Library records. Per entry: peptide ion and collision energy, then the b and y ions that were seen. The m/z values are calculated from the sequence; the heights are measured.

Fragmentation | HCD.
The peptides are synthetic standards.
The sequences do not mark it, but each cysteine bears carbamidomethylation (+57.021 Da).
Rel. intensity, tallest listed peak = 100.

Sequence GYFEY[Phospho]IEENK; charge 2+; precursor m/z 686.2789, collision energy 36
147.113 39 y1
221.092 58 b2
261.156 99 y2
368.160 17 b3
390.198 46 y3
497.203 2 b4
519.241 69 y4
576.236 13 y8++
632.325 50 y5
875.355 100 y6
1004.397 59 y7
1151.466 36 y8

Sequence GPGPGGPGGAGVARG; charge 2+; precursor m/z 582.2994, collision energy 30
155.081 16 b2
212.103 14 b3
303.178 5 y3
309.156 6 b4
366.177 17 b5
371.204 6 y9++
399.714 4 y10++
423.199 22 b6
459.267 7 y5
476.752 100 y12++
505.262 42 y13++
530.305 5 y6
544.783 6 b14++
553.789 33 y14++
587.326 6 y7
644.347 7 y8
741.400 56 y9
798.422 22 y10
855.443 19 y11
861.421 3 b12
952.496 10 y12
1009.517 34 y13

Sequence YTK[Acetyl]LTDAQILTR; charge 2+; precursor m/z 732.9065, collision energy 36
175.119 10 y1
265.118 4 b2
276.167 7 y2
389.251 11 y3
418.213 3 b7++
435.224 14 b3
502.335 8 y4
548.308 1 b4
630.393 9 y5
701.430 54 y6
816.457 29 y7
917.505 100 y8
1030.589 74 y9
1200.695 24 y10
1301.742 2 y11

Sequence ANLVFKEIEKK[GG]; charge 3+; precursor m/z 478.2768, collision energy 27
186.087 72 b2
261.156 12 y1
299.171 25 b3
316.192 2 y4++
389.251 9 y2
398.240 5 b4
444.761 23 y6++
518.293 77 y3
545.308 2 b5
567.830 74 y8++
586.837 3 b10++
624.372 100 y9++
631.377 15 y4
681.393 33 y10++
760.420 29 y5
802.446 6 b7
888.515 14 y6
1035.583 11 y7
1044.572 2 b9
1134.652 2 y8

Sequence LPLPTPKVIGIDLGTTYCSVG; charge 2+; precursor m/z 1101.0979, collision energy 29
211.144 100 b2
324.228 75 b3
422.170 73 y4
522.329 60 b5
585.234 48 y5
679.426 38 b13++
707.937 35 b14++
758.461 44 b15++
808.985 38 b16++
846.545 60 b8
939.487 44 y18++
970.532 37 b18++
1016.650 40 b10
1063.582 38 b20++
1129.734 98 b11
1244.761 73 b12
1357.845 88 b13
1414.867 60 b14
1515.915 37 b15
1616.962 37 b16
1780.026 60 b17

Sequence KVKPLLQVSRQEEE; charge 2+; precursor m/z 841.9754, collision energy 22
148.060 3 y1
228.171 21 b2
277.103 4 y2
356.266 56 b3
534.204 5 y4
566.402 3 b5
639.406 7 b11++
664.346 8 y11++
679.487 10 b6
703.928 25 b12++
728.394 100 y12++
768.449 58 b13++
777.337 9 y6
777.928 39 y13++
807.545 7 b7
876.406 11 y7
906.614 7 b8
1004.464 16 y8
1117.548 7 y9
1149.747 5 b10
1327.685 88 y11
1455.780 4 y12

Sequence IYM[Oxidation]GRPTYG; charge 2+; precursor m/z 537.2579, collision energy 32
239.103 11 y2
277.155 18 b2
367.686 2 b6++
399.184 3 y7++
418.210 2 b7++
424.190 4 b3
437.203 7 y4
480.716 28 y8++
481.212 10 b4
593.304 3 y5
637.313 5 b5
650.326 74 y6
734.365 14 b6
797.361 100 y7
835.413 7 b7
960.424 41 y8